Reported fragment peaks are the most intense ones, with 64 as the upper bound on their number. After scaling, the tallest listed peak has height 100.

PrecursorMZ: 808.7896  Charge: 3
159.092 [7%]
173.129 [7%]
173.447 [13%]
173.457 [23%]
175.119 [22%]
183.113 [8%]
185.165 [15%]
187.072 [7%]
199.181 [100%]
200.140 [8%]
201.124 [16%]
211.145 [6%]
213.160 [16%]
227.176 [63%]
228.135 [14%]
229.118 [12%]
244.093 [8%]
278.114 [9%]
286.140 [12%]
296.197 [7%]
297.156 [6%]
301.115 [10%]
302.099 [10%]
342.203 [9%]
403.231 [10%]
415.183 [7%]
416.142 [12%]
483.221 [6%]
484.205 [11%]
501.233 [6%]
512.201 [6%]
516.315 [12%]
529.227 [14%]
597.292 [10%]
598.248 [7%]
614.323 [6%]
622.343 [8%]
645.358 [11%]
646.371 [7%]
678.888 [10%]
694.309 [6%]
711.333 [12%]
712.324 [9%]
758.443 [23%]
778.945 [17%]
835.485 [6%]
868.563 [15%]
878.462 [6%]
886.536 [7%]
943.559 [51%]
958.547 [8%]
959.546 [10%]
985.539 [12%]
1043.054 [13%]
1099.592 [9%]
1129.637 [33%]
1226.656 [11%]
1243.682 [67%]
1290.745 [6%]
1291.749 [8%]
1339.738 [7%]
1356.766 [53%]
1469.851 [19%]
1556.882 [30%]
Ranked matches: {"ILLDGENLSIINWGKLEIVER": "99%"}
Modifications: none | Elemental formula: C110H182N28O33 | Monoisotopic mass: 2423.3424 Da | Mass error: +1.9 ppm | Share of listed intensity explained: 78% | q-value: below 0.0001 | Taxon: Fusobacterium nucleatum | Order not shown by the fragments: G5-N7, V19-E20
Explained peaks:
* 159.092 = Imm-W
* 173.129 = int. LS-CO
* 175.119 = y1
* 183.113 = int. LS-H2O
* 185.165 = int. IV-CO
* 187.072 = int. GE
* 199.181 = a2
* 200.140 = int. NL-CO
* 201.124 = int. LS
* 213.160 = int. IV
* 227.176 = b2
* 228.135 = int. NL
* 229.118 = int. LD
* 244.093 = int. EN
* 286.140 = int. LDG
* 301.115 = int. GEN
* 302.099 = int. DGE
* 342.203 = int. LLD
* 403.231 = y3
* 415.183 = int. LDGE
* 416.142 = int. DGEN
* 516.315 = y4
* 622.343 = y10(2+)
* 645.358 = y5
* 678.888 = y11(2+)
* 758.443 = y6
* 778.945 = y13(2+)
* 835.485 = y14(2+)
* 886.536 = y7
* 943.559 = y8
* 985.539 = y17(2+)
* 1043.054 = y18(2+)
* 1099.592 = y19(2+)
* 1129.637 = y9
* 1226.656 = y10-NH3
* 1243.682 = y10
* 1339.738 = y11-NH3
* 1356.766 = y11
* 1469.851 = y12
* 1556.882 = y13

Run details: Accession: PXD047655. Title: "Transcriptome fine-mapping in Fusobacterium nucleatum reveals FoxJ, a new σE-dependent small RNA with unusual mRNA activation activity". Taxonomy: Fusobacterium nucleatum subsp. nucleatum ATCC 23726. Sample details: strain: ATCC 23726; material: cells; genome: NZ_CP028109.1. Protein digestion was performed with trypsin. Instrument: Orbitrap Fusion, HCD.